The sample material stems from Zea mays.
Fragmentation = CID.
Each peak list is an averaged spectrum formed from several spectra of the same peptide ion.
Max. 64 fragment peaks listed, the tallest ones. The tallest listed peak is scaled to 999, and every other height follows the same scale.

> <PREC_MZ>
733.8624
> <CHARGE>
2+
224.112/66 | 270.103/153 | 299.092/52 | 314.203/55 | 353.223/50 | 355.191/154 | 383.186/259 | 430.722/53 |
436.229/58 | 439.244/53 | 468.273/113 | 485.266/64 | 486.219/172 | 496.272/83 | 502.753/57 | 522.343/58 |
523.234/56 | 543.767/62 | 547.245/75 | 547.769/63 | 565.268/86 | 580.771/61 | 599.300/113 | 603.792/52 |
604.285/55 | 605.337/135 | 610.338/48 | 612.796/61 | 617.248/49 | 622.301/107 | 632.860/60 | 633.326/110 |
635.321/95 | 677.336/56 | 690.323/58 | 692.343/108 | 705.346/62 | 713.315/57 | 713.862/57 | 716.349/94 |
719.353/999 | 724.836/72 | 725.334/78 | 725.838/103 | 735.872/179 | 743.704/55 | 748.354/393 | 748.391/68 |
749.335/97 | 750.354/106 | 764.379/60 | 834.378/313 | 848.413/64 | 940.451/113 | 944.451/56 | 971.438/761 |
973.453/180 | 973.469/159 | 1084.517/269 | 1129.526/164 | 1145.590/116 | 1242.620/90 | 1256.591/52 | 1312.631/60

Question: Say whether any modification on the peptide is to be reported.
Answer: No modification to report.

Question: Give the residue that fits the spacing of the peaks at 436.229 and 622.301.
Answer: The difference is 186.072, which corresponds to tryptophan (W), residue mass 186.079.

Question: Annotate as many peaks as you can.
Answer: [(270.103, "b3"), (355.191, "a4"), (383.186, "b4"), (436.229, "y3"), (439.244, "internal PDIL"), (468.273, "a5"), (486.219, "y7^2"), (496.272, "b5"), (580.771, "b10-18^2"), (599.300, "y9^2"), (604.285, "y4-18"), (605.337, "a6"), (622.301, "y4"), (633.326, "b6"), (705.346, "y11^2"), (719.353, "y5"), (724.836, "prec-18^2"), (725.334, "prec-17^2"), (725.838, "prec-17^2 M+1"), (748.354, "b7"), (834.378, "y6"), (971.438, "y7"), (1084.517, "y8"), (1312.631, "y10")]

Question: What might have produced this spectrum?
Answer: GPDILHDPWFNR
Match confidence: 99%